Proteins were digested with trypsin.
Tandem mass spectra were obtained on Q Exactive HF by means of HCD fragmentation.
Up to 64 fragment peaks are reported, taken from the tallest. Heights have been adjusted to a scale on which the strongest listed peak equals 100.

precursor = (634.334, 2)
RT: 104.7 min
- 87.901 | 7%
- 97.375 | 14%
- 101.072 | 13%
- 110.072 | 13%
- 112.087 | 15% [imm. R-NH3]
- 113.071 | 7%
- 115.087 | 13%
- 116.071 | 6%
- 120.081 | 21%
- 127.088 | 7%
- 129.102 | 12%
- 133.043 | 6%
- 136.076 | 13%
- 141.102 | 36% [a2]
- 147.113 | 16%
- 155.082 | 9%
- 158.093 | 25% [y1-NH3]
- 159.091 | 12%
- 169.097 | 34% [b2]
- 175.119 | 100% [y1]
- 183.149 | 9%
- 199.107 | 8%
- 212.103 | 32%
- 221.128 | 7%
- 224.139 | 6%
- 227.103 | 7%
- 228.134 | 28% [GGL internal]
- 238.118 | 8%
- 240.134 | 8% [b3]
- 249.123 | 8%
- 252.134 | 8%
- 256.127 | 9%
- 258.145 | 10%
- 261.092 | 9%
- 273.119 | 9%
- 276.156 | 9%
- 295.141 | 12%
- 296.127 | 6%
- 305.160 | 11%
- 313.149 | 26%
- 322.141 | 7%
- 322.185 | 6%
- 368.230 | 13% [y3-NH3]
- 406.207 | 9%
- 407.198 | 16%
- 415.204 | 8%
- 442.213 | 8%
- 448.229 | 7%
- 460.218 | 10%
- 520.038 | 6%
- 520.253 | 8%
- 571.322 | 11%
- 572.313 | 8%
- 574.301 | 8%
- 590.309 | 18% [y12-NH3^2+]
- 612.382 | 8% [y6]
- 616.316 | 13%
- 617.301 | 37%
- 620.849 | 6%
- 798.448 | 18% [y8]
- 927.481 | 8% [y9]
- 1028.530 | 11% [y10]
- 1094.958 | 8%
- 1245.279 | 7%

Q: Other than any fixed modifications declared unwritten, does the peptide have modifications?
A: None.

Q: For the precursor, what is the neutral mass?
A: With 1.00728 as the proton mass, (m/z − 1.00728) × 2 = 1266.653 Da.

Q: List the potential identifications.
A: APATEGEGGLPIR
How sure: 99%
Alternative assignments: -